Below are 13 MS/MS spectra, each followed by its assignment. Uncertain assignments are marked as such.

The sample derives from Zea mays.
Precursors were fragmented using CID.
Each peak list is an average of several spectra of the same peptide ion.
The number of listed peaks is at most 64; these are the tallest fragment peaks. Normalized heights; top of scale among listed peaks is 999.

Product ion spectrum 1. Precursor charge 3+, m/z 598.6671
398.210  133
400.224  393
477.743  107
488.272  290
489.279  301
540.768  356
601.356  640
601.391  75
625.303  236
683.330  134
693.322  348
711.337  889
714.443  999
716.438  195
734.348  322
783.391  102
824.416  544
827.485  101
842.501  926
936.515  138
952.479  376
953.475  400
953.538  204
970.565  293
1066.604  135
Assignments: 714.443 (y(6)); 842.501 (y(7)); 711.337 (b(7)); 601.356 (y(5)); 824.416 (b(8)); 953.475 (b(9) 13C); 952.479 (b(9)); 540.768 (b(10)++); 693.322 (b(7)-H2O); 970.565 (y(8)); 488.272 (y(4)); 953.538 (y(8)-NH3); 1066.604 (y(9)-NH3); 683.330 (a(7)); 398.210 (b(4))
Best candidate: RPGSPESLQQLIEIAR
Match probability: 90%
Modifications: none; Chemical formula: C77H132N24O25

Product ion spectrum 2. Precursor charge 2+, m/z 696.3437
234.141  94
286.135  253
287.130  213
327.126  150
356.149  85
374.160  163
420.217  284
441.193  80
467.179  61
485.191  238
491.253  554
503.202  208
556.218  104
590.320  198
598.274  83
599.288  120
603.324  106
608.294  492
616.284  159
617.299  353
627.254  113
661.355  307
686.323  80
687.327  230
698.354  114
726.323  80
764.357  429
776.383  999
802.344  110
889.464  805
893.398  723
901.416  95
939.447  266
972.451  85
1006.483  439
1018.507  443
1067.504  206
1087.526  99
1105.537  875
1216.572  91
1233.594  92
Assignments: 776.383 (y(7)); 1105.537 (y(10)); 889.464 (y(8)); 491.253 (y(4)); 608.294 (y(11)-H2O++); 1018.507 (y(9)); 617.299 (y(11)++); 661.355 (y(6)); 420.217 (y(3)); 286.135 (int(DAV)); 485.191 (b(5)-H2O); 687.327 (precursor-H2O++); 287.130 (b(3)); 503.202 (b(5)); 590.320 (y(5)); 374.160 (b(4)); 616.284 (b(6)); 802.344 (b(8)); 1087.526 (y(10)-H2O); 901.416 (b(9)); 234.141 (y(2)); 1233.594 (y(11)); 1216.572 (y(11)-NH3); 356.149 (b(4)-H2O); 972.451 (b(10)); 598.274 (b(6)-H2O)
Best candidate: SAQSEIDAVAWSK
Match probability: 99%
Modifications: none; Chemical formula: C60H94N16O22

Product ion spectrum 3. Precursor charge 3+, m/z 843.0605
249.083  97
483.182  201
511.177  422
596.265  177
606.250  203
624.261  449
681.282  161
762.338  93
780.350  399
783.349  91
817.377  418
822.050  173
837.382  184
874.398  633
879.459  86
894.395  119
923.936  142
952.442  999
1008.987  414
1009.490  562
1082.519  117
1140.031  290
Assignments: 952.442 (y(18)++); 874.398 (y(16)++); 1009.490 (y(19)++ 13C); 624.261 (b(5)); 511.177 (b(4)); 817.377 (y(15)++); 1008.987 (y(19)++); 780.350 (b(7)); 1140.031 (y(21)++); 606.250 (b(5)-H2O); 483.182 (a(4)); 837.382 (precursor-NH3+++); 596.265 (a(5)); 681.282 (b(6)); 923.936 (y(17)++); 894.395 (b(8)); 1082.519 (y(20)++); 249.083 (b(2)); 762.338 (b(7)-H2O); 879.459 (y(8))
Best candidate: TM[+15.9949]DFLGVNPNSFDGHGNYSLGLR
Match probability: 90%
Modifications: oxidation on M2; Chemical formula: C110H163N31O36S

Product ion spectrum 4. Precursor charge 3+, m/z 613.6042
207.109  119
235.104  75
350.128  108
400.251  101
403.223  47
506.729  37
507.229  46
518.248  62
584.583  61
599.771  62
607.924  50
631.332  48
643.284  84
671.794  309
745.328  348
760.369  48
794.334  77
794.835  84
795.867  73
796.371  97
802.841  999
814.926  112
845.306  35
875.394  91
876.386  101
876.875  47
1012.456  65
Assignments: 802.841 (y(13)++); 745.328 (y(12)++); 671.794 (y(11)++); 207.109 (a(2)); 350.128 (b(3)); 876.386 (y(14)++); 875.394 (y(7)); 643.284 (y(10)++); 794.835 (y(13)-NH3++ 13C); 794.334 (y(13)-NH3++); 235.104 (b(2)); 1012.456 (y(8)); 599.771 (y(9)++); 518.248 (y(4)); 584.583 (y(14)+++); 607.924 (precursor-NH3+++); 760.369 (y(6)); 631.332 (y(5)); 876.875 (y(14)++ 13C); 403.223 (y(3)); 507.229 (y(8)++ 13C); 506.729 (y(8)++)
Best candidate: SFDFGSWHDELDQQK
Match probability: 99%
Modifications: none; Chemical formula: C82H111N21O28; From protein: Acetolactate synthase 2, chloroplastic (ALS2, Q41769); Taxon: Zea mays

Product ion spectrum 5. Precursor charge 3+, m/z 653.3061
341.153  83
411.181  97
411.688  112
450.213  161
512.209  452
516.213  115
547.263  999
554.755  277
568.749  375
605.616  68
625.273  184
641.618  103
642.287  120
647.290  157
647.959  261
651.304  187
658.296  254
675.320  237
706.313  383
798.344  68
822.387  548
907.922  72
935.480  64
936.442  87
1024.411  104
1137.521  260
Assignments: 547.263 (y(5)); 822.387 (y(7)); 512.209 (b(10)++); 706.313 (b(13)++); 568.749 (b(11)++); 1137.521 (y(10)); 658.296 (y(6)-NH3); 675.320 (y(6)); 450.213 (y(4)); 647.290 (precursor-H2O+++); 642.287 (b(12)++); 516.213 (b(5)); 411.181 (b(8)++); 798.344 (b(15)++); 935.480 (y(8))
Best candidate: SGSHFHPASDLFQPSESK
Match probability: 90%
Modifications: none; Chemical formula: C86H124N24O29

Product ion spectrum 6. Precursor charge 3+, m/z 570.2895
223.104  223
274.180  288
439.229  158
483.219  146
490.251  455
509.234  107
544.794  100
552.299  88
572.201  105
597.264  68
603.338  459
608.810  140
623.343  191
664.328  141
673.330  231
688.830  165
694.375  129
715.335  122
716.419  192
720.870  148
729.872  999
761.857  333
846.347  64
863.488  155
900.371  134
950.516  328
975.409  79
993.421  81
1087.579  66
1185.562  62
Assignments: 729.872 (y(12)++); 603.338 (y(5)); 490.251 (y(4)); 950.516 (y(8)); 274.180 (y(2)); 673.330 (y(11)++); 223.104 (a(2)); 716.419 (y(6)); 863.488 (y(7)); 720.870 (y(12)-H2O++); 664.328 (y(11)-H2O++); 608.810 (y(10)++); 509.234 (int(LEEH)); 993.421 (b(8)); 975.409 (b(8)-H2O); 1087.579 (y(9)); 846.347 (b(7))
Best candidate: SYLEEHSFLITDVR
Match probability: 99%
Modifications: none; Chemical formula: C77H117N19O25

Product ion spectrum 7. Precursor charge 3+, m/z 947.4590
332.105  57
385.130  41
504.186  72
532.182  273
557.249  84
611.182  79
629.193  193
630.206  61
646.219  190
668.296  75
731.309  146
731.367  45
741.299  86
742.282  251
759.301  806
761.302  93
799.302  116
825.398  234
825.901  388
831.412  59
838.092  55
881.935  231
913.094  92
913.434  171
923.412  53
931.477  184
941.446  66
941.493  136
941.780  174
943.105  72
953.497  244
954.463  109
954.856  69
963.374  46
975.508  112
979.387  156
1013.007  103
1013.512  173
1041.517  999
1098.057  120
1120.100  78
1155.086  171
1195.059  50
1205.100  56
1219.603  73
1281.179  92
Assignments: 1041.517 (y(18)++); 759.301 (b(7)); 825.901 (y(14)++ 13C); 532.182 (b(5)); 742.282 (b(7)-NH3); 825.398 (y(14)++); 881.935 (y(15)++); 629.193 (b(6)-NH3); 646.219 (b(6)); 931.477 (y(16)++); 941.780 (precursor-NH3+++); 1013.512 (y(17)++ 13C); 1155.086 (y(20)++); 979.387 (b(9)); 731.309 (a(7)); 1098.057 (y(19)++); 799.302 (b(8)-NH3); 1013.007 (y(17)++); 741.299 (b(7)-H2O); 1219.603 (y(21)++); 504.186 (a(5)); 941.446 (precursor-H2O+++); 630.206 (b(6)-NH3 13C); 332.105 (b(3)); 385.130 (b(4)-H2O)
Best candidate: SDEAENIGYVIPTTVVSHFLN[+0.9840]DYQK
Match probability: 65%
Also possible: SDEAENIGYVIPTTVVSHFLNDYQ[+0.9840]K, 25%
Positional isomers that this scan does not fully resolve.

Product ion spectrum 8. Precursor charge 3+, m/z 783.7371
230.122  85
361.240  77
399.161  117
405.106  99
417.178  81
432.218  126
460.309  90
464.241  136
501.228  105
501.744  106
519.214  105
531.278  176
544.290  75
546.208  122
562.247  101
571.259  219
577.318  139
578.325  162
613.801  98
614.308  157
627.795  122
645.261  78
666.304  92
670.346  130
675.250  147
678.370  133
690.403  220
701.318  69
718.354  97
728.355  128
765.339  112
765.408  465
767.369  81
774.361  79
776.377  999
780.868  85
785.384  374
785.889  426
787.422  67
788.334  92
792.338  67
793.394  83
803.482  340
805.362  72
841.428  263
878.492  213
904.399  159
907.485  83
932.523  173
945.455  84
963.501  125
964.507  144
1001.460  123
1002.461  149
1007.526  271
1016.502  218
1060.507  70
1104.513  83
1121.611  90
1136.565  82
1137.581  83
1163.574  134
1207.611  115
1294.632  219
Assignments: 803.482 (y(7)); 841.428 (b(7)); 690.403 (y(6)); 932.523 (y(8)); 1002.461 (b(8) 13C); 577.318 (y(5)); 464.241 (y(4)); 728.355 (b(6)); 1001.460 (b(8)); 765.339 (b(13)-NH3++); 501.228 (b(8)++)
Best candidate: RIEAEELC[+57.0215]LDTSEIIITSTR
Match probability: 90%
Modifications: carbamidomethylation on C8; Chemical formula: C98H169N27O37S

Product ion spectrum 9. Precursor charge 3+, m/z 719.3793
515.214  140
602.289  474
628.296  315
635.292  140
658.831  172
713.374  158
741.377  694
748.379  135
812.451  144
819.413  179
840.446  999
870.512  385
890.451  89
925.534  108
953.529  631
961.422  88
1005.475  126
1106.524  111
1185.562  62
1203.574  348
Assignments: 840.446 (b(7)); 741.377 (b(6)); 953.529 (b(8)); 602.289 (y(11)++); 1203.574 (y(11)); 628.296 (b(5)); 819.413 (y(7)); 658.831 (y(12)++); 713.374 (a(6)); 812.451 (a(7)); 515.214 (b(4)); 635.292 (y(5)); 748.379 (y(6)); 1005.475 (y(9)); 1106.524 (y(10)); 925.534 (a(8)); 890.451 (y(8)); 1185.562 (y(11)-H2O)
Best candidate: RDQDLLVLPTDAALFEDPK
Match probability: 99%
Modifications: none; Chemical formula: C96H154N24O32

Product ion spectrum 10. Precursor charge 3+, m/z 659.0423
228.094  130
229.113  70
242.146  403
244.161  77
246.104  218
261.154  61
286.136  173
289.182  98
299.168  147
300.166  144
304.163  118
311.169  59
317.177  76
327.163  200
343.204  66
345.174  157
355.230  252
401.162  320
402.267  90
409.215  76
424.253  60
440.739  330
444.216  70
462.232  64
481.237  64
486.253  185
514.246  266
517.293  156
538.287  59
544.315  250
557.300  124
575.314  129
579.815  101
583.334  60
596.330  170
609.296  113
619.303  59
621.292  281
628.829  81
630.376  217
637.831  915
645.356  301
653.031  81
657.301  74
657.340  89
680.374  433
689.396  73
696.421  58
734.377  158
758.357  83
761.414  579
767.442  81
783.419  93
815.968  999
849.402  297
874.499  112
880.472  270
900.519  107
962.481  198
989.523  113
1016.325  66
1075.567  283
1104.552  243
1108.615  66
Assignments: 815.968 (y(16)++); 1075.567 (b(12)); 246.104 (b(3)); 327.163 (b(4)-H2O); 345.174 (b(4)); 228.094 (b(3)-H2O); 900.519 (y(8)); 653.031 (precursor-H2O+++); 767.442 (y(15)++); 317.177 (a(4)); 689.396 (y(13)++); 1108.615 (y(10)); 343.204 (y(3)); 481.237 (b(6)-H2O); 424.253 (int(PGVGL)); 538.287 (b(12)++); 311.169 (int(PGVG))
Best candidate: SGTVPGVGLVHAPFSLLPAR
Match probability: 90%
Modifications: none; Chemical formula: C91H147N25O24

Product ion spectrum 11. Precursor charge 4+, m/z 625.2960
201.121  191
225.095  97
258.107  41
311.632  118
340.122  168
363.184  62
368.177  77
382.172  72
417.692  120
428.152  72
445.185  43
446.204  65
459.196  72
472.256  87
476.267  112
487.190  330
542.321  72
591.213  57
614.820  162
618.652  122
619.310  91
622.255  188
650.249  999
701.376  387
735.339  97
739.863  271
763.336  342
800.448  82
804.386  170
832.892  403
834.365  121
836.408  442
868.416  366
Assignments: 650.249 (b(5)); 832.892 (y(15)++); 701.376 (y(6)); 868.416 (y(16)++); 763.336 (b(6)); 487.190 (b(4)); 739.863 (y(13)++); 201.121 (int(LS)); 622.255 (a(5)); 804.386 (y(14)++); 340.122 (b(3)); 614.820 (y(11)++); 834.365 (b(7)); 417.692 (b(7)++); 476.267 (y(4)); 735.339 (a(6)); 225.095 (b(2)); 800.448 (y(7)); 382.172 (b(6)++); 459.196 (a(4)); 446.204 (b(8)++); 363.184 (y(3)); 258.107 (int(AGE))
Best candidate: SHDFYIAGESYAGHYVPQLSEK
Match probability: 99%
Modifications: none; Chemical formula: C114H160N28O36

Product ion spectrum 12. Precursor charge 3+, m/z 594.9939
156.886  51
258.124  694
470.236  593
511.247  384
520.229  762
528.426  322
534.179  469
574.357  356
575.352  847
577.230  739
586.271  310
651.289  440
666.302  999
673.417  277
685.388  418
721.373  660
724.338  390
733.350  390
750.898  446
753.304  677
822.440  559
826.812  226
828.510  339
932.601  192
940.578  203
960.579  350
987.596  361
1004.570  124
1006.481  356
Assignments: 666.302 (b(6)); 520.229 (b(5)-H2O); 574.357 (y(5)); 673.417 (y(6)); 940.578 (y(9)-CH4SO); 1004.570 (y(9))
Best candidate: TFTSTQLLAM[+15.9949]VLSNLK
Match probability: 90%
Modifications: oxidation on M10; Chemical formula: C79H135N19O25S

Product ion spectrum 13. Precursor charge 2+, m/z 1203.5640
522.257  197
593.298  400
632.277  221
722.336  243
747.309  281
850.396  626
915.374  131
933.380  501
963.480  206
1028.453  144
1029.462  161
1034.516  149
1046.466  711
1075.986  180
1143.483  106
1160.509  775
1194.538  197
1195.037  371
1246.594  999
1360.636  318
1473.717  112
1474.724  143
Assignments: 1246.594 (y(11)); 1160.509 (b(11)); 1046.466 (b(10)); 850.396 (y(7)); 933.380 (b(9)); 593.298 (y(5)); 1195.037 (precursor-NH3++); 1360.636 (y(12)); 747.309 (b(8)); 722.336 (y(6)); 632.277 (b(7)); 963.480 (y(8)); 522.257 (y(4)); 1194.538 (precursor-H2O++); 1029.462 (b(10)-H2O 13C); 1034.516 (y(9)); 1028.453 (b(10)-H2O); 1474.724 (y(13) 13C); 915.374 (b(9)-H2O); 1473.717 (y(13)); 1143.483 (b(11)-NH3)
Best candidate: SAVSSAEDWLNPDAIQEAFEAR
Match probability: 99%
Modifications: none; Chemical formula: C104H156N28O38